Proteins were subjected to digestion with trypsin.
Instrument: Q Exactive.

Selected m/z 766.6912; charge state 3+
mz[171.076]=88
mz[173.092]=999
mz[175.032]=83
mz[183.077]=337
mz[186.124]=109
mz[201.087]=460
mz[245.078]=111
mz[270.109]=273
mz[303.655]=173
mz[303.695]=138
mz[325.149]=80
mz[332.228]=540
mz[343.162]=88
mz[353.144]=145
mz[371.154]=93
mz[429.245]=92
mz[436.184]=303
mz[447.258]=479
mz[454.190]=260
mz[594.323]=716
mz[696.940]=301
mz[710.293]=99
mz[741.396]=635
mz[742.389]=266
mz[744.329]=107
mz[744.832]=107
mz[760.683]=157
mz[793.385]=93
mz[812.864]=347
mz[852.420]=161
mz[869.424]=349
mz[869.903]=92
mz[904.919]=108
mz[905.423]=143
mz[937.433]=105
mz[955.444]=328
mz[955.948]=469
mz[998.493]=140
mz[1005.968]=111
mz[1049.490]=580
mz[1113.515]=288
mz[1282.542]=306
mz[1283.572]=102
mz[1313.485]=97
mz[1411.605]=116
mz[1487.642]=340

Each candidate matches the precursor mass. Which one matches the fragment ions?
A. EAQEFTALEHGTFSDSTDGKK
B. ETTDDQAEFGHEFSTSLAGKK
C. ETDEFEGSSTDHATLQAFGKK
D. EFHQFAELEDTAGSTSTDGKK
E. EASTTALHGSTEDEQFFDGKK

Chosen: E (EASTTALHGSTEDEQFFDGKK).

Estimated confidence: near certain
Identified fragments: 173.092 a2, 183.077 b2-H2O, 186.124 internal-GK, 201.087 b2, 245.078 internal-ED, 270.109 b3-H2O, 332.228 y3, 371.154 b4-H2O, 429.245 y4-H2O, 447.258 y4, 594.323 y5, 741.396 y6, 744.329 y13++, 744.832 y13++ iso1, 760.683 parent-H2O+++, 793.385 b8-H2O, 812.864 y14++, 852.420 y7-NH3, 869.424 y15++, 904.919 y16++, 905.423 y16++ iso1, 937.433 b10-H2O, 955.444 b10, 998.493 y8, 1005.968 y18++, 1049.490 y19++, 1113.515 y9, 1282.542 b13-H2O, 1411.605 b14-H2O, 1487.642 y13